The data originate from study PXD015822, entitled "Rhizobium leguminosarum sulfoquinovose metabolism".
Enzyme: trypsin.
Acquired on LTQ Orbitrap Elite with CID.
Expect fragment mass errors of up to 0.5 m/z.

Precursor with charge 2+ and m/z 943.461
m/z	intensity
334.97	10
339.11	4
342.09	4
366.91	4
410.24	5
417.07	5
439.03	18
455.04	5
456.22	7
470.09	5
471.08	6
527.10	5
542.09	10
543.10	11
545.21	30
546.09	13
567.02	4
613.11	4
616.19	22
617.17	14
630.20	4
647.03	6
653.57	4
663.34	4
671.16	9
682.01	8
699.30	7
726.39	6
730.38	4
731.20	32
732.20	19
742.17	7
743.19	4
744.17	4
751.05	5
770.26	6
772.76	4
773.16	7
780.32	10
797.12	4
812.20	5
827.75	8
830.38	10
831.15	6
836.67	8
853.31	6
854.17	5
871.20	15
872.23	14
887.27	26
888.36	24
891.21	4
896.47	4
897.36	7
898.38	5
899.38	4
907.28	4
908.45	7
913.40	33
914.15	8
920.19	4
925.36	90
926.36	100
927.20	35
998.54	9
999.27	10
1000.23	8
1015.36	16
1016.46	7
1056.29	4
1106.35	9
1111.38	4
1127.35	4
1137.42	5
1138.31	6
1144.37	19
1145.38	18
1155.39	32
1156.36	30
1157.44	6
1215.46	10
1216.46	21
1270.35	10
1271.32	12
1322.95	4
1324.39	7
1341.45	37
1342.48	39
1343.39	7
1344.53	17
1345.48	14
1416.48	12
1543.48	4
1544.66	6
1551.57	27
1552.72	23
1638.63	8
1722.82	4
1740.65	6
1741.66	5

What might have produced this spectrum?
1) DVQQAEAEQGVDAPISTK (99%)

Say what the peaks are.
- 334.97: y3
- 545.21: y5
- 616.19: y6
- 731.20: y7
- 830.38: y8
- 887.27: y9
- 1015.36: y10
- 1144.37: y11
- 1215.46: y12
- 1344.53: y13
- 471.08: b4
- 542.09: b5
- 671.16: b6
- 742.17: b7
- 871.20: b8
- 999.27: b9
- 1056.29: b10
- 1155.39: b11
- 1270.35: b12
- 1341.45: b13
- 1551.57: b15
- 1638.63: b16
- 527.10: y5-H2O
- 812.20: y8-H2O
- 853.31: b8-H2O
- 1137.42: b11-H2O
- 1138.31: b11-NH3
- 1324.39: b13-NH3
- 546.09: y5 isotope
- 732.20: y7 isotope
- 743.19: b7 isotope
- 1000.23: b9 isotope
- 1016.46: y10 isotope
- 1345.48: y13 isotope
- 1552.72: b15 isotope